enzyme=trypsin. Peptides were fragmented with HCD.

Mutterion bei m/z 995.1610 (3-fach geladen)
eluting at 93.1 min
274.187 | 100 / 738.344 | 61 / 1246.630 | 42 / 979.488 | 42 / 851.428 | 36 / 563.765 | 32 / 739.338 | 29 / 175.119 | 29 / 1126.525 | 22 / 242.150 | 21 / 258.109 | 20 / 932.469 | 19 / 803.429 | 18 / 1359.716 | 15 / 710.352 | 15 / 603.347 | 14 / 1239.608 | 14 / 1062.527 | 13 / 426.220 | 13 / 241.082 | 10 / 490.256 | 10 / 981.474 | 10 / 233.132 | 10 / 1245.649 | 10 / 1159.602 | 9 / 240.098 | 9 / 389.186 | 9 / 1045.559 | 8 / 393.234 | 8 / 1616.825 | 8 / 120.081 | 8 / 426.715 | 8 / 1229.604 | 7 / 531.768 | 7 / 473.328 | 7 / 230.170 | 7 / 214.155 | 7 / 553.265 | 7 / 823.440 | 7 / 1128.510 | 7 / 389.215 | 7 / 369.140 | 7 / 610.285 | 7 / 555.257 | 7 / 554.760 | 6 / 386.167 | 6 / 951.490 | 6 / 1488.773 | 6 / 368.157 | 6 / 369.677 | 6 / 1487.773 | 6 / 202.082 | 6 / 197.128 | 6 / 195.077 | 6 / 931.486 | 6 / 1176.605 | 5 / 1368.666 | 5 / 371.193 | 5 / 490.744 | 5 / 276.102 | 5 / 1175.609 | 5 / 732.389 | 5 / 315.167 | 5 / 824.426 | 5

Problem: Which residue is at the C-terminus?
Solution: R (arginine).

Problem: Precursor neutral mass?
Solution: 2982.461 Da, where the mass equals 3 times (m/z − 1.00728).

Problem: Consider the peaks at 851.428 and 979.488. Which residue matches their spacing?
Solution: The separation is 128.060, consistent with glutamine (Q) at residue mass 128.059.

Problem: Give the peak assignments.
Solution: y1 175.12, int(SN) 202.08, int(QL-CO) 214.16, intact tag 230.17, int(QE-H2O) 240.10, int(QL) 242.15, int(QE) 258.11, y2 274.19, int(QM(ox)) 276.10, int(ISN) 315.17, int(QEQ-H2O) 368.16, int(IQE) 371.19, int(QEQ) 386.17, int(LQM(ox)) 389.19, y3 389.22, b1 393.23, b2 553.27, y5 603.35, b3 610.29, a4 710.35, y6 732.39, b4 738.34, y7 803.43, a5 823.44, b5 851.43, y8 932.47, a6 951.49, b6 979.49, y9 1045.56, b7-CH4SO 1062.53, b7 1126.53, y10 1159.60, b8-CH4SO 1175.61, b8-CH4SO iso1 1176.61, y11-NH3 1229.60, b8 1239.61, y11 1246.63, y12 1359.72, y13 1487.77, y13 iso1 1488.77, y14 1616.83

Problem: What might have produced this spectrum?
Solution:
1. (tmt)-YC(cam)GQLQM(ox)IQEQISNLEAQ(deam)ITDVR - 99%

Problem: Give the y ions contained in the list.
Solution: y1, y2, y3, y5, y6, y7, y8, y9, y10, y11, y12, y13 and y14.

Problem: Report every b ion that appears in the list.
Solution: b1, b2, b3, b4, b5, b6, b7 and b8.

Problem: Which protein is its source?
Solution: Keratin, type I cytoskeletal 9 (KRT9, P35527), residues 405 to 427.